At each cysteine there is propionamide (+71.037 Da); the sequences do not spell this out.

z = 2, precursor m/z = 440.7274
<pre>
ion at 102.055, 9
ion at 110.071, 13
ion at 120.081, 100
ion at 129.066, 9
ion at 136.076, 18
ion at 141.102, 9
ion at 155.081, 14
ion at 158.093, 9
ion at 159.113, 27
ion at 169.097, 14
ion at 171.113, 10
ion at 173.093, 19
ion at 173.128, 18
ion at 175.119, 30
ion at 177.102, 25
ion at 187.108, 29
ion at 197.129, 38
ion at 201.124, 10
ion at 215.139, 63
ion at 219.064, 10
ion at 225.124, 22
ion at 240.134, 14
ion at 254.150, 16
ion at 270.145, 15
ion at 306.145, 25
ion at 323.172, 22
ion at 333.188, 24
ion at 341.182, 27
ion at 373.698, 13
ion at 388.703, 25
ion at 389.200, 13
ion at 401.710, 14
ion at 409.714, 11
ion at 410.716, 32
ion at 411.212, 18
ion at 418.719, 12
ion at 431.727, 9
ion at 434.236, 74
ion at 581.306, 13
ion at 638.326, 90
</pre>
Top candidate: ELGFTSAR (90%)
PTMs: none
Elemental formula: C38H61N11O13
Mass error: -5.4 ppm
Intensity explained: 50%
Observed mass: 879.440 Da
Residues the ladder does not order: E1-L2, S6-A7
Peak assignments:
- 175.119: y1
- 333.188: y3
- 434.236: y4
- 581.306: y5
- 638.326: y6
- 158.093: y1-NH3
- 225.124: b2-H2O
- 102.055: a1
- 215.139: a2
- 431.727: precursor-H2O++
- 171.113: int. LG
- 306.145: int. GFT
- 120.081: Imm-F

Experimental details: Peptides were generated by digestion with trypsin. For these measurements the instrument was Q Exactive.